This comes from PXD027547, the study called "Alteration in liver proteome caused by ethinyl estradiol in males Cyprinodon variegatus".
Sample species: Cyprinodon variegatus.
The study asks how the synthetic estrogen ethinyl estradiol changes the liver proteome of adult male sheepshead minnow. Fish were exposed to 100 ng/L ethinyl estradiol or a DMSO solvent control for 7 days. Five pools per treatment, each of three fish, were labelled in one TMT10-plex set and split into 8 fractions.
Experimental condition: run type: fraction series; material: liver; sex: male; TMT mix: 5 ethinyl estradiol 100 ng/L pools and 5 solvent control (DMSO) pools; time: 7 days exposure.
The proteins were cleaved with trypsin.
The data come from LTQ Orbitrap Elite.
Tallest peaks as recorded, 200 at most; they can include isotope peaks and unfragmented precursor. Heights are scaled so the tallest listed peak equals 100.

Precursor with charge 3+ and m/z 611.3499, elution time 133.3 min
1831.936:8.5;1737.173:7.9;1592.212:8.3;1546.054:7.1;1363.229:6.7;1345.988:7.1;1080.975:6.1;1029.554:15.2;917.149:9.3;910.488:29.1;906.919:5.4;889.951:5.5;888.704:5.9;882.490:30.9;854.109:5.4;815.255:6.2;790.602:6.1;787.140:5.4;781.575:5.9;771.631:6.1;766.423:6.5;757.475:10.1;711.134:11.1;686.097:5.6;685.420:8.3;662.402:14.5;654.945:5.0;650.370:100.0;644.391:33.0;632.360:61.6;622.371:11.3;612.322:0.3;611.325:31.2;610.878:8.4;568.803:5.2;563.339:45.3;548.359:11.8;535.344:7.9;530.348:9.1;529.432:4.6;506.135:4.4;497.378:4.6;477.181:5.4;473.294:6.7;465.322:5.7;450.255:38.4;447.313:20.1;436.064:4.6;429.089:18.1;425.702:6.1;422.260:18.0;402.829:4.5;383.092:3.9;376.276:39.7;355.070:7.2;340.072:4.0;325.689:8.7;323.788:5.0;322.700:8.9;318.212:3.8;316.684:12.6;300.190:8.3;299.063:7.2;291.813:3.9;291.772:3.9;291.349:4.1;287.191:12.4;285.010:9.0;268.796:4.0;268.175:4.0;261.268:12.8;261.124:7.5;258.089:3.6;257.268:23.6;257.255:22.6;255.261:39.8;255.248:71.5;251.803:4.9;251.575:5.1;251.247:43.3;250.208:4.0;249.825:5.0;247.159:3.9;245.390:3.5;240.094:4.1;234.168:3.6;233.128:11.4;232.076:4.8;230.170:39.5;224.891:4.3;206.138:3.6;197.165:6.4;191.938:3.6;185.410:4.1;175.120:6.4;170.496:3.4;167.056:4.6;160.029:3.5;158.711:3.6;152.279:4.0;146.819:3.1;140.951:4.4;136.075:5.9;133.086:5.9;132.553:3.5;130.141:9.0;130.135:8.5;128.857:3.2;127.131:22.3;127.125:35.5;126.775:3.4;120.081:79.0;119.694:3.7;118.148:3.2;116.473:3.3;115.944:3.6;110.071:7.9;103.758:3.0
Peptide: (tmt)-GYISPYFINTAK(tmt) (firm)
Monoisotopic mass: 1831.0286 Da
Intensity explained: 50%
Source protein: 60 kDa heat shock protein, mitochondrial (A0A3Q2DP15)
Residues: 222-233
Organism: Cyprinodon variegatus
Residues the ladder does not order: P5-Y6, F7-I8
Peak identities:
y1	376.276
y2	447.313
y3	548.359
y4	662.402
b1	287.191
b2	450.255
b3	563.339
b4	650.370
b6	910.488
y3-H2O	530.348
y4-H2O	644.391
y4-H2O 2+	322.700
y5-H2O	757.475
b4-H2O	632.360
a2	422.260
a3	535.344
a4	622.371
a6	882.490
int PY-CO	233.128
int PY	261.124
imm. F	120.081
imm. Y	136.075
tag ion	230.170
reporter ion	127.125
reporter ion	127.131
reporter ion	130.135
reporter ion	130.141